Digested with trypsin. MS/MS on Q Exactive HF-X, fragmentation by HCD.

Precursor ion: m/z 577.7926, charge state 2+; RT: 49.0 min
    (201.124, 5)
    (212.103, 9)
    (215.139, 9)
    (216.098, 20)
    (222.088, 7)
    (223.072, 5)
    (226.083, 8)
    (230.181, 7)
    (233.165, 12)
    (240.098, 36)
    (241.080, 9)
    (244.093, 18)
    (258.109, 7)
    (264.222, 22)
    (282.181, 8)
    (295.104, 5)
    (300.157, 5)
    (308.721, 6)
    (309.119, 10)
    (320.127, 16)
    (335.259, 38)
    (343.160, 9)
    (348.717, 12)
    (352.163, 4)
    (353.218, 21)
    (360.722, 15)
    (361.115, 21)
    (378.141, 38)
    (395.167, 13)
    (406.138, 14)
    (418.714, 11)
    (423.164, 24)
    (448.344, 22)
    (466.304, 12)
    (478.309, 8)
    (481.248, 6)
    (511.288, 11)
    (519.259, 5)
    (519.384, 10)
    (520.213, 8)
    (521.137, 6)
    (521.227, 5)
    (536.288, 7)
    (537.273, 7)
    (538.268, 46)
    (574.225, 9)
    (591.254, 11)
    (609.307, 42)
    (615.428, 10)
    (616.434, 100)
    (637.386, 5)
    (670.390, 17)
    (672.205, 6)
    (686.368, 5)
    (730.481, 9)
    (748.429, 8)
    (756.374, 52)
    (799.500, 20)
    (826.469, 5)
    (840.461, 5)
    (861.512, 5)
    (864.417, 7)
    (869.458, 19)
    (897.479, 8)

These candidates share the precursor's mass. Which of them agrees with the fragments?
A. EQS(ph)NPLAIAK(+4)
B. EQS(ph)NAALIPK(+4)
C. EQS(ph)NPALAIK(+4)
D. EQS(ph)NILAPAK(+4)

Choice C, EQS(ph)NPALAIK(+4). Matched b and y ions per candidate: 7 for A, 5 for B, 9 for C and 5 for D.

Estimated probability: 99%
Annotated peaks:
| m/z | ion |
|---|---|
| 264.22 | y2 |
| 335.26 | y3 |
| 448.34 | y4 |
| 519.38 | y5 |
| 616.43 | y6 |
| 308.72 | y6²⁺ |
| 730.48 | y7 |
| 897.48 | y8 |
| 258.11 | b2 |
| 799.50 | y8-H3PO4 |
| 240.10 | b2-H2O |
| 241.08 | b2-NH3 |
| 521.14 | b4-H2O |
| 282.18 | int(PAL) |
| 353.22 | int(PALA) |
| 466.30 | int(PALAI) |